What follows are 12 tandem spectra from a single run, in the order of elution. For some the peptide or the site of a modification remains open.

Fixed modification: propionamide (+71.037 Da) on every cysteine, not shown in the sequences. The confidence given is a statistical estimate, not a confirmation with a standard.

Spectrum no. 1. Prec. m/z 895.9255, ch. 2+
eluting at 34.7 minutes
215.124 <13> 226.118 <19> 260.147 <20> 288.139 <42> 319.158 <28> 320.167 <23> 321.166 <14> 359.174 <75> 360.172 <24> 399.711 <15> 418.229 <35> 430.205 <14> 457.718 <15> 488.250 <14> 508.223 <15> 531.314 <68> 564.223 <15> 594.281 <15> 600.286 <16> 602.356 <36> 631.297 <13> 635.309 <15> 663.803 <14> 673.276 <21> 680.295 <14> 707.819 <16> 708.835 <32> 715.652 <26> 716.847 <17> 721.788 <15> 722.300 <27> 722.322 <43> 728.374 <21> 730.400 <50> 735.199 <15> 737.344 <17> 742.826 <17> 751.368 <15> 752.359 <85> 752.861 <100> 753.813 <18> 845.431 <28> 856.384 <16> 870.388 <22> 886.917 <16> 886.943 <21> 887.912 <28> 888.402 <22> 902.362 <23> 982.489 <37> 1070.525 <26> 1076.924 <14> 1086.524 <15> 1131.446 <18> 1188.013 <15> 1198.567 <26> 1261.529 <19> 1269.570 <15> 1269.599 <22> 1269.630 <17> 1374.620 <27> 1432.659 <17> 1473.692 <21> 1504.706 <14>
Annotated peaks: y3+ = 319.158; y4+ = 418.229; y5+ = 531.314; y6+ = 602.356; y7+ = 730.400; y8+ = 845.431; y9+ = 982.489; y11+ = 1198.567; y12+ = 1269.599; y12++ = 635.309; y13+ = 1432.659; y13++ = 716.847; y14++ = 752.359; b2+ = 288.139; b3+ = 359.174; b6+ = 722.322; a2+ = 260.147; p-H2O++ = 886.917; y14++ isotope = 752.861
Suggested sequence: CIAYAESHDQALVGDK (prob. 0.99)
Modified residues: only the fixed ones; Elemental formula: C76H119N21O27S; Calculated mass: 1789.8305 Da; Bonds covered: 12 of 15; Protein's organism: Homo sapiens; Precursor neutral mass: 1789.836 Da

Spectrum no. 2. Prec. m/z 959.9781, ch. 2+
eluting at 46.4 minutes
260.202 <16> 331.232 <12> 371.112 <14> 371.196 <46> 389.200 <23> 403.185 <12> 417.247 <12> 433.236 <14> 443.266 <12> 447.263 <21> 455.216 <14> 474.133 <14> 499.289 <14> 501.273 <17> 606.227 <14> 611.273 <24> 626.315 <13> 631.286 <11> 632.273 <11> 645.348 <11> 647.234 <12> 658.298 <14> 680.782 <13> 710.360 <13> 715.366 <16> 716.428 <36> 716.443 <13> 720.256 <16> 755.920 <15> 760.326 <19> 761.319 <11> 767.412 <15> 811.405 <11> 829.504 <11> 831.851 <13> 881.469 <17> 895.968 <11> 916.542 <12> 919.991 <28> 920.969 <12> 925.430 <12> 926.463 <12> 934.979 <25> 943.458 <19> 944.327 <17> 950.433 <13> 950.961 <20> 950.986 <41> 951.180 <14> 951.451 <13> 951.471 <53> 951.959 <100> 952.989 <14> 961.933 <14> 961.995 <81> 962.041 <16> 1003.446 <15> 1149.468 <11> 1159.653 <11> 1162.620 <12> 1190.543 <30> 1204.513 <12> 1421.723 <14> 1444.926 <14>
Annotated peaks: y3+ = 331.232; y6+ = 716.428; y7+ = 829.504; y8+ = 916.542; y10+ = 1159.653; b3+ = 371.196; b5+ = 631.286; b6+ = 760.326; p-H2O++ = 950.961; p-NH3++ = 951.471
Suggested sequence: EQLMEENESLKQELAK (prob. 0.90)
Modified residues: none; Elemental formula: C80H135N21O31S; Calculated mass: 1917.9354 Da; Bonds covered: 7 of 15; Protein's organism: Homo sapiens; Precursor neutral mass: 1917.942 Da

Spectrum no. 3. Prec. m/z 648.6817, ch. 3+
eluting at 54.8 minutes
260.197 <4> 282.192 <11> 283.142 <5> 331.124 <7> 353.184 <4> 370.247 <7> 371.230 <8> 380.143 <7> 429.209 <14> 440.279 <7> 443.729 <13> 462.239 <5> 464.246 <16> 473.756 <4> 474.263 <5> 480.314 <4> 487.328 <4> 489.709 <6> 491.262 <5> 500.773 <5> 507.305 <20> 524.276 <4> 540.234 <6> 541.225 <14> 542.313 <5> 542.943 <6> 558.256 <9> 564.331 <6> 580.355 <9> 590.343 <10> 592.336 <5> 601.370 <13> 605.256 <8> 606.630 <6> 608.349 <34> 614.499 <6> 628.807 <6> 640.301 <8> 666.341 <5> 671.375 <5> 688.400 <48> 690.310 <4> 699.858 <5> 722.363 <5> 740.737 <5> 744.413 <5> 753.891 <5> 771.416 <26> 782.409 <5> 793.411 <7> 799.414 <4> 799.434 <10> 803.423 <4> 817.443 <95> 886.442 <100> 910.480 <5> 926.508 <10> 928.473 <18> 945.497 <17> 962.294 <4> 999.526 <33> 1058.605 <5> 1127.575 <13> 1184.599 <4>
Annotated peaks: y7+ = 817.443; y8+ = 945.497; y9+ = 1058.605; b7+ = 886.442; b7++ = 443.729; b8+ = 999.526; b9+ = 1127.575; y6-H2O+ = 671.375; y7-H2O+ = 799.434; y8-NH3+ = 928.473; y8-H2O++ = 464.246; b8-H2O++ = 491.262; int. QKI = 370.247
Suggested sequence: (pyro)-QEFLEQKIQQELQTAK (prob. 0.60)
Precursor neutral mass: 1943.023 Da

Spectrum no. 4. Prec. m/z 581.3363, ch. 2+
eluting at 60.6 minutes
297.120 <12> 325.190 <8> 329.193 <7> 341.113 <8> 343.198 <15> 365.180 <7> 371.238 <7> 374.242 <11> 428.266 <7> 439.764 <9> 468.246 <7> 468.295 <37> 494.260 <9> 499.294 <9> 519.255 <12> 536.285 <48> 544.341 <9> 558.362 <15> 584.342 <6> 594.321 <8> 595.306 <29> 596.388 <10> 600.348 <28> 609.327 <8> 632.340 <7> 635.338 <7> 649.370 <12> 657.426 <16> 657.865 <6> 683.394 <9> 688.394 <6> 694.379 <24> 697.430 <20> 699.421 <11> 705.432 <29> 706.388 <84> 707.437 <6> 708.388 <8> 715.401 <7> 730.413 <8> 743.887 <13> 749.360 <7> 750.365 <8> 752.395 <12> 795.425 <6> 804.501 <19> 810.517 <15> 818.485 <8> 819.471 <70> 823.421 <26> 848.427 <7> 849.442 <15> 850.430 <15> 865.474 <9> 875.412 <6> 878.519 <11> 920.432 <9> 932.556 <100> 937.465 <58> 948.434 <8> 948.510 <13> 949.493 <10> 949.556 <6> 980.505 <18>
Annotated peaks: y5+ = 706.388; y6+ = 819.471; y7+ = 932.556; b3+ = 343.198; b3-H2O+ = 325.190
Suggested sequence: TQLLHHTRR (prob. 0.95)
Modified residues: none; Elemental formula: C49H84N20O13; Calculated mass: 1160.6527 Da; Bonds covered: 3 of 8; Protein's organism: Homo sapiens; Precursor neutral mass: 1160.658 Da
Probable second peptide in the scan: AEDNFEDIITKPPVR/3 at m/z 581.97, with y3+ = 371.238; y4+ = 468.295; y5+ = 596.388; y7+ = 810.517

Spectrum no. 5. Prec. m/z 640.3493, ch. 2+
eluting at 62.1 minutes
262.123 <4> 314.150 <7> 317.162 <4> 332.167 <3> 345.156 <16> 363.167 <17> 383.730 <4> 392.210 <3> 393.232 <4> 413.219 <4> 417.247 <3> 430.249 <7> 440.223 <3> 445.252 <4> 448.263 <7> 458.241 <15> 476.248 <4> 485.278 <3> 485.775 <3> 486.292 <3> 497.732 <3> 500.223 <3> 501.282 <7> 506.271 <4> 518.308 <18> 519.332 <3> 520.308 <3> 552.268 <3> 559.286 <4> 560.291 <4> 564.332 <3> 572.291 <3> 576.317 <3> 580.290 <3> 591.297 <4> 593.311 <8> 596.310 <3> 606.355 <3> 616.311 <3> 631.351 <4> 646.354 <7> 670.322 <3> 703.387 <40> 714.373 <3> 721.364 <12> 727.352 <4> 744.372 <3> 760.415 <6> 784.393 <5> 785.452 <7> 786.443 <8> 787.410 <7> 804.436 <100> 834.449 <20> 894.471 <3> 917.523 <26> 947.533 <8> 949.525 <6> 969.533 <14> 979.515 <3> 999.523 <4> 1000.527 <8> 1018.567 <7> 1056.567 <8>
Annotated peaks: y4+ = 518.308; y6+ = 703.387; y7+ = 804.436; y8+ = 917.523; y9+ = 1018.567; b3+ = 262.123; b4+ = 363.167; b5+ = 476.248; y4-NH3+ = 501.282; y7-NH3+ = 787.410; b4-H2O+ = 345.156; b5-H2O+ = 458.241; b6-H2O+ = 559.286; b7-H2O+ = 616.311; b8-H2O+ = 744.372
Suggested sequence: GGFTITGQPVFR (prob. 0.90)
Modified residues: none; Elemental formula: C59H90N16O16; Calculated mass: 1278.6721 Da; Bonds covered: 5 of 11; Precursor neutral mass: 1278.684 Da
Probable second peptide in the scan: VTMILQSPSFR/2 at m/z 639.86, with y4+ = 506.271; y6+ = 721.364; y7+ = 834.449; y8+ = 947.533

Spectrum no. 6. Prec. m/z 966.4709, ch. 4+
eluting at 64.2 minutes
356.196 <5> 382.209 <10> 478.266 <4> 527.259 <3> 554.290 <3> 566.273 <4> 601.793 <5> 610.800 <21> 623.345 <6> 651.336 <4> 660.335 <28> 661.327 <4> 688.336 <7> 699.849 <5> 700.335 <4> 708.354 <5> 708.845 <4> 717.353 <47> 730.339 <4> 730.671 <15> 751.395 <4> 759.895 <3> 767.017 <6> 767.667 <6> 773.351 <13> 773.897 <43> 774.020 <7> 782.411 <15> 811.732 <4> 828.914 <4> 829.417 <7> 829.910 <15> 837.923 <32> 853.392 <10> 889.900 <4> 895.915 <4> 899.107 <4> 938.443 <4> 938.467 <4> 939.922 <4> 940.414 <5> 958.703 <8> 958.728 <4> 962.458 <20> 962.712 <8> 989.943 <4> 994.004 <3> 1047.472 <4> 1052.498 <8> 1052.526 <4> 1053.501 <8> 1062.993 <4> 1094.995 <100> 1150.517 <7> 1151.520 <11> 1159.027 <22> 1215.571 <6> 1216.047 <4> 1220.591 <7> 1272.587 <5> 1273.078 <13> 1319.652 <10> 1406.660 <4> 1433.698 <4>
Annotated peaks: y9+ = 853.392; y11+ = 1052.526; y13++ = 688.336; y17++ = 895.915; y21++ = 1094.995; y21+++ = 730.339; y22++ = 1159.027; y23++ = 1215.571; y24++ = 1272.587; b11+ = 1052.498; b13+ = 1220.591; b13++ = 610.800; b14+ = 1319.652; b14++ = 660.335; b15+ = 1433.698; b15++ = 717.353; b16++ = 773.897; b17++ = 837.923; y21-CH4SO++ = 1062.993; y22-NH3++ = 1150.517; b12-H2O++ = 566.273; b13-H2O++ = 601.793; b14-H2O++ = 651.336; b15-H2O++ = 708.354; b15-NH3++ = 708.845; b17-H2O++ = 828.914; b17-NH3++ = 829.417; int. NIQ = 356.196; int. PAVN = 382.209; b11+ isotope = 1053.501; y24++ isotope = 1273.078
Suggested sequence: SPSPTVHASSTPAVNIQPDVSGGWDWHAKPGGFGM(ox)GSK (prob. 0.90)
Modified residues: oxidation on M35; Elemental formula: C170H252N48O54S; Calculated mass: 3861.8169 Da; Bonds covered: 10 of 37; Protein's organism: Homo sapiens; Precursor neutral mass: 3861.854 Da

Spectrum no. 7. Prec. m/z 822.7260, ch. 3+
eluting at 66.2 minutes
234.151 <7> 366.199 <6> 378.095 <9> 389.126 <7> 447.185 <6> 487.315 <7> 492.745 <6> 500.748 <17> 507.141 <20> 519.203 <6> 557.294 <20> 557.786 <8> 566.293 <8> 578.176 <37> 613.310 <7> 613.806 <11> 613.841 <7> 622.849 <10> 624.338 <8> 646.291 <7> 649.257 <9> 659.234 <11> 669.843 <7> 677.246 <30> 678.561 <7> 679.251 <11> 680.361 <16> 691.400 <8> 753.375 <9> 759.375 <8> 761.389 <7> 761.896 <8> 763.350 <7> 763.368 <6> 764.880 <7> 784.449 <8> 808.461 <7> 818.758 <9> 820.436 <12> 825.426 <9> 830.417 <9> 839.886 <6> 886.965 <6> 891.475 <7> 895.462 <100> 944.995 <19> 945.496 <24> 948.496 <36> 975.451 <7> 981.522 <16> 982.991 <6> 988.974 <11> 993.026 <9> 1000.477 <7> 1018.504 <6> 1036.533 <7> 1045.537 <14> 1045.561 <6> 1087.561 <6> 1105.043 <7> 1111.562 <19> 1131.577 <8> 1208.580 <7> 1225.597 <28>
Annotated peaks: y16++ = 895.462; y17++ = 944.995; b3+ = 378.095; b4+ = 507.141; b5+ = 578.176; b6+ = 677.246; y19-NH3++ = 1036.533; b6-H2O+ = 659.234; y17++ isotope = 945.496
Suggested sequence: DDM(ox)EAVPGYLSLHQTADVM(ox)TLK (prob. 0.60)
Precursor neutral mass: 2465.156 Da

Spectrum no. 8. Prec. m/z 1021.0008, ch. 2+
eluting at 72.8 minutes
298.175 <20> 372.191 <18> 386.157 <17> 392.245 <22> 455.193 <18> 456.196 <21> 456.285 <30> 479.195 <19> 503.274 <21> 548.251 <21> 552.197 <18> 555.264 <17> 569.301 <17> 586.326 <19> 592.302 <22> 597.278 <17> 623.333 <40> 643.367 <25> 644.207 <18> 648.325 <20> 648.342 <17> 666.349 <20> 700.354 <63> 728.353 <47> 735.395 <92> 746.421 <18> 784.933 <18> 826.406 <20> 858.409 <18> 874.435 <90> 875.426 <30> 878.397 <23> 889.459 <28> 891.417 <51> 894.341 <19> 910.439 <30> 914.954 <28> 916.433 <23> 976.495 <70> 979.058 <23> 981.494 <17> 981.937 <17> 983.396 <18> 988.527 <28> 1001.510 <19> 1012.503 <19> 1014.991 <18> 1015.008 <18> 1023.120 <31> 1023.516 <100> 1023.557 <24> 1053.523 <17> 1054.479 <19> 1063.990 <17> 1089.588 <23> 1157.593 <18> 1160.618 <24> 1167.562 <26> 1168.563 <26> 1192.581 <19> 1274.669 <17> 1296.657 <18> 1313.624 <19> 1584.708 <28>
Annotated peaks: y7+ = 874.435; b6+ = 728.353; b7+ = 891.417; b8+ = 1054.479; b9+ = 1167.562; a6+ = 700.354; b9+ isotope = 1168.563
Suggested sequence: VLGFCHYYLPEEQFPK (prob. 0.90)
Modified residues: only the fixed ones; Elemental formula: C98H137N21O25S; Calculated mass: 2039.9815 Da; Bonds covered: 4 of 15; Protein's organism: Homo sapiens; Precursor neutral mass: 2039.987 Da

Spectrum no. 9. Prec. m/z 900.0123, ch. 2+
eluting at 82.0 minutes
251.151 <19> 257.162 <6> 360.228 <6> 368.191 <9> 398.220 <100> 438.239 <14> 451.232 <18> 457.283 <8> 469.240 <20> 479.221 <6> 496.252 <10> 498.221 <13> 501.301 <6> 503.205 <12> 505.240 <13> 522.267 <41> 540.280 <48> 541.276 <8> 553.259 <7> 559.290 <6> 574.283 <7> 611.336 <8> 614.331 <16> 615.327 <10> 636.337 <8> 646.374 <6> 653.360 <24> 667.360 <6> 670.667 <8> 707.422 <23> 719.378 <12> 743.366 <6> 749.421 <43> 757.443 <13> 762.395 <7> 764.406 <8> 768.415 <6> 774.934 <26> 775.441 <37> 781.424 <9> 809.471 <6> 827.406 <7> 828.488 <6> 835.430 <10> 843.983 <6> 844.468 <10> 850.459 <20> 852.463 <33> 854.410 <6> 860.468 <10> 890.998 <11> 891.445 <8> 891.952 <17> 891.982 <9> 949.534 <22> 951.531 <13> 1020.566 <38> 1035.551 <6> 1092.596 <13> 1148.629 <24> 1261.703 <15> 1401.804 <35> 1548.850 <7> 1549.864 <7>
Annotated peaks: y7+ = 757.443; y8+ = 828.488; y10+ = 1092.596; y13+ = 1401.804; y14+ = 1548.850; y14++ = 774.934; b2+ = 251.151; b3+ = 398.220; b6+ = 707.422; p-H2O++ = 890.998; int. FPLV = 457.283; y14++ isotope = 775.441; y14+ isotope = 1549.864
Suggested sequence: IHFPLVTYAPIISAEK (prob. 0.90)
Modified residues: none; Elemental formula: C87H135N19O22; Calculated mass: 1798.0029 Da; Bonds covered: 5 of 15; Protein's organism: Homo sapiens; Precursor neutral mass: 1798.010 Da

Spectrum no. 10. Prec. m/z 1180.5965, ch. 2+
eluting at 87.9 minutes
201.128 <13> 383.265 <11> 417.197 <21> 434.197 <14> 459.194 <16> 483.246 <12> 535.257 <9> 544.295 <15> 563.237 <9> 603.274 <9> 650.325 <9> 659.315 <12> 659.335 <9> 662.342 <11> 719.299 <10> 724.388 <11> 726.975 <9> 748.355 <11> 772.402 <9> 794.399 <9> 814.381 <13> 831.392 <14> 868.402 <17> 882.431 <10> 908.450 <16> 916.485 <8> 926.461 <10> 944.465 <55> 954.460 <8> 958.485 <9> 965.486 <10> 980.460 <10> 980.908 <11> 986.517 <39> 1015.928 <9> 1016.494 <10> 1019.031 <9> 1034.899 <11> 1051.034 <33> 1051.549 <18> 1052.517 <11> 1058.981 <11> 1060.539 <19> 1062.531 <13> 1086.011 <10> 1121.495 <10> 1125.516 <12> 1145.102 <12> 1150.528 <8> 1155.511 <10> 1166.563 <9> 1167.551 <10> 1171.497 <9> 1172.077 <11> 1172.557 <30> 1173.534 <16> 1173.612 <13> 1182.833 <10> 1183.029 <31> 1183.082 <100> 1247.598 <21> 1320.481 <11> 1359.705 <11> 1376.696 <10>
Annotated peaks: y10+ = 1060.539; y13+ = 1359.705; y20++ = 1051.034; b6+ = 603.274; b8+ = 831.392; b9+ = 944.465; y20-CH4SO++ = 1019.031; b9-H2O+ = 926.461; p-NH3++ = 1172.077
Suggested sequence: STAPVM(ox)DLLGLDAPVACSIANSK (prob. 0.90)
Modified residues: oxidation on M6; Elemental formula: C100H170N26O35S2; Calculated mass: 2359.1763 Da; Bonds covered: 6 of 22; Protein's organism: Homo sapiens; Precursor neutral mass: 2359.178 Da

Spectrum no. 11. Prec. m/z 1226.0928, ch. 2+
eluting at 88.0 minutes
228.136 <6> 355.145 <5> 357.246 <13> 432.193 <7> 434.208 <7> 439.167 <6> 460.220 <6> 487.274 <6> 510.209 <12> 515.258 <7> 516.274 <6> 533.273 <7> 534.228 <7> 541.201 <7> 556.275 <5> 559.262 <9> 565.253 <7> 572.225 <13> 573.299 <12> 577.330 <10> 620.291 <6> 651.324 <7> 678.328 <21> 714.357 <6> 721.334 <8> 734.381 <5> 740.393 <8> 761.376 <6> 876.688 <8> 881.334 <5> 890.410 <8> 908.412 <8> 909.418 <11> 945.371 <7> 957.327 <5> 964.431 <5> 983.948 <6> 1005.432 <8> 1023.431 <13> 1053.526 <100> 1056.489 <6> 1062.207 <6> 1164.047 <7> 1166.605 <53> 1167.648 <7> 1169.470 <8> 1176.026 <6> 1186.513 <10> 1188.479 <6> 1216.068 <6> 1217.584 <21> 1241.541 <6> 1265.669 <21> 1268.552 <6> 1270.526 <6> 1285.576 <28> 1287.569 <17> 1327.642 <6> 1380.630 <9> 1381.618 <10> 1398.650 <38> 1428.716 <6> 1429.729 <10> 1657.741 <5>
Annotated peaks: y3+ = 357.246; y5+ = 577.330; y6+ = 740.393; y9+ = 1053.526; y10+ = 1166.605; y11+ = 1265.669; y12+ = 1428.716; b2+ = 228.136; b4+ = 515.258; b5+ = 678.328; b7+ = 908.412; b8+ = 1023.431; b9+ = 1186.513; b10+ = 1285.576; b11+ = 1398.650; b6-H2O+ = 761.376; b7-H2O+ = 890.410; b8-H2O+ = 1005.432; b9-NH3+ = 1169.470; b10-NH3+ = 1268.552; b11-H2O+ = 1380.630; b11-NH3+ = 1381.618; p-NH3++ = 1217.584; y12+ isotope = 1429.729
Suggested sequence: LNICYTEDYVLPSEYYGPLK (prob. 0.99)
Modified residues: only the fixed ones; Elemental formula: C114H167N23O35S; Calculated mass: 2450.1716 Da; Bonds covered: 11 of 19; Protein's organism: Homo sapiens; Precursor neutral mass: 2450.171 Da

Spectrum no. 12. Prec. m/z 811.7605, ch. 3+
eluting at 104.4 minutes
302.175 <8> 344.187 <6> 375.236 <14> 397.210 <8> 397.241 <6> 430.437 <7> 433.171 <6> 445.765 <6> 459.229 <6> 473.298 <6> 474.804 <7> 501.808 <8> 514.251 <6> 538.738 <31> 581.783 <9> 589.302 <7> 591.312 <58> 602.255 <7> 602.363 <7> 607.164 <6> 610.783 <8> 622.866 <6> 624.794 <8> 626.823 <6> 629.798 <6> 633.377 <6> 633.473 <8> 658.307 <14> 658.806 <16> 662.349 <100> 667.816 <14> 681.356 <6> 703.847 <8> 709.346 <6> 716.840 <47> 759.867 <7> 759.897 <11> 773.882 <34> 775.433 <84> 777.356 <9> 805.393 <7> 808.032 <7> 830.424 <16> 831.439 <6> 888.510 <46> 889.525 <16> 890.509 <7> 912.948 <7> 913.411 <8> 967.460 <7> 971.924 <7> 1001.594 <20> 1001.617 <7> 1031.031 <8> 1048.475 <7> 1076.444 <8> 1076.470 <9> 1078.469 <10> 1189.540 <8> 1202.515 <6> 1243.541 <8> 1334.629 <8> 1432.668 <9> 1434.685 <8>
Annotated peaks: y3+ = 375.236; y5+ = 591.312; y6+ = 662.349; y7+ = 775.433; y8+ = 888.510; y9+ = 1001.594; y12++ = 622.866; b8+ = 913.411; b9+ = 1076.470; b9++ = 538.738; b10+ = 1189.540; b13+ = 1432.668; b13++ = 716.840; b11-H2O++ = 629.798; b12-H2O++ = 658.307; a9+ = 1048.475; b12-H2O++ isotope = 658.806
Suggested sequence: GFHLDVEDYLSGVLILASELSR (prob. 0.90)
Modified residues: none; Elemental formula: C110H173N27O35; Calculated mass: 2432.2587 Da; Bonds covered: 9 of 21; Protein's organism: Homo sapiens; Precursor neutral mass: 2432.260 Da

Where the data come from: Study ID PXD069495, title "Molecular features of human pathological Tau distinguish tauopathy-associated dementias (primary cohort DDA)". The biological material was derived from Homo sapiens. Experimental condition: material: cerebral cortex; clinical group: chronic traumatic encephalopathy; extract: sarkosyl-insoluble fraction. The proteins underwent trypsin digestion. Instrument for these spectra: timsTOF Pro.